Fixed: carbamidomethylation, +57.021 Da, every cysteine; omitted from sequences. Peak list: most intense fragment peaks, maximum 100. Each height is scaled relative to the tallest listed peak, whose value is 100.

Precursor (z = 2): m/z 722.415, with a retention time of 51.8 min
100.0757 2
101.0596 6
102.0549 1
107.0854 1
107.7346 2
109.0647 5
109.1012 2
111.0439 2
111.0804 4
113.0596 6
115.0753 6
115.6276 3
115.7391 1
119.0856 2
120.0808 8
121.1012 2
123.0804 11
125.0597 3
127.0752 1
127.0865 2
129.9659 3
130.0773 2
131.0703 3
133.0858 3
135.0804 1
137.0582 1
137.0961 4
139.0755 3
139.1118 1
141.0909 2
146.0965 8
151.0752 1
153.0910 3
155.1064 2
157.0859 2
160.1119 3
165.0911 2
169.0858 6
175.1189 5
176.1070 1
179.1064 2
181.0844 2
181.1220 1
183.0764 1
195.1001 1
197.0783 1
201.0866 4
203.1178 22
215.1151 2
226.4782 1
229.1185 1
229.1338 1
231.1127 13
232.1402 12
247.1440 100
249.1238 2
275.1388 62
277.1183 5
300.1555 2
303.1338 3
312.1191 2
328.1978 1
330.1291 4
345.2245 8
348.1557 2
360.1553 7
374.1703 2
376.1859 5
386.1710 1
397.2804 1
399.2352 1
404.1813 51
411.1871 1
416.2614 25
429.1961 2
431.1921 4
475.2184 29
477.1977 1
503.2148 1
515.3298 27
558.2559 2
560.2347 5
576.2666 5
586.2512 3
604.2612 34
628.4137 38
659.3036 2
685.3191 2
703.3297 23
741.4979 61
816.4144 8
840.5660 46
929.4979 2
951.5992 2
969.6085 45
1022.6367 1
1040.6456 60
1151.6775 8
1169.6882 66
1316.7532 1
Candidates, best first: {"[+26.0157]-TFEAEVLLVAIGR": "80%"}
Observed mass: 1442.815 Da
Fragment assignments:
- 175.1189: y1
- 232.1402: y2
- 345.2245: y3
- 416.2614: y4
- 515.3298: y5
- 628.4137: y6
- 741.4979: y7
- 840.5660: y8
- 969.6085: y9
- 1040.6456: y10
- 1169.6882: y11
- 1316.7532: y12
- 275.1388: b2
- 404.1813: b3
- 475.2184: b4
- 604.2612: b5
- 703.3297: b6
- 816.4144: b7
- 929.4979: b8
- 215.1151: y2-NH3
- 328.1978: y3-NH3
- 399.2352: y4-NH3
- 951.5992: y9-H2O
- 1022.6367: y10-H2O
- 1151.6775: y11-H2O
- 386.1710: b3-H2O
- 586.2512: b5-H2O
- 685.3191: b6-H2O
- 100.0757: a1
- 247.1440: a2
- 376.1859: a3
- 576.2666: a5
- 183.0764: internal EA-H2O
- 201.0866: internal EA
- 229.1185: internal EV
- 249.1238: internal FE-CO
- 277.1183: internal FE
- 300.1555: internal AEV
- 312.1191: internal EAE-H2O
- 330.1291: internal EAE
- 348.1557: internal FEA
- 397.2804: internal LLVA
- 429.1961: internal EAEV
- 477.1977: internal FEAE
- 102.0549: immonium E
- 120.0808: immonium F

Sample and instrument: Proteolysis was carried out with trypsin. The measurements used Orbitrap Exploris 480 as the mass spectrometer and HCD for fragmentation.